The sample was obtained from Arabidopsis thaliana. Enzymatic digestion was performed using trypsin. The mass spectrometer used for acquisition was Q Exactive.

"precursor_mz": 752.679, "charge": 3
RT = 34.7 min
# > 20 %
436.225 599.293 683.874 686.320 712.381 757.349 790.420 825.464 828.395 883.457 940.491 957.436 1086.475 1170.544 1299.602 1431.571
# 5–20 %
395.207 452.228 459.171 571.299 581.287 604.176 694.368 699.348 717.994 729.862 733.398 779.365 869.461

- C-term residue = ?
  K = lysine.

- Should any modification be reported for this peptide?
  No, none to report.

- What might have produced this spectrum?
  HGSIGFILDDDEEAASYTGMK
Assignment confidence: 0.99

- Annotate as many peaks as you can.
  395.207	b4
436.225	y4
452.228	b5
459.171	internal-LDDD
571.299	a6
581.287	b6-H2O
599.293	b6
686.320	y6
694.368	b7-H2O
712.381	b7
757.349	y7
825.464	b8
828.395	y8
940.491	b9
957.436	y9
1086.475	y10
1170.544	b11
1299.602	b12
1431.571	y13

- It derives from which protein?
  Chaperone protein ClpD, chloroplastic (CLPD, P42762), residues 789 to 809 (shared; other genes: 1).

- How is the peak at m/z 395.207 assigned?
  m/z 395.207: b4, the first 4 residues (HGSI), charge 1+.

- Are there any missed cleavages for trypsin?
  Missed sites: 0.

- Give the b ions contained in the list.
  b4, b5, b6, b7, b8, b9, b11 and b12.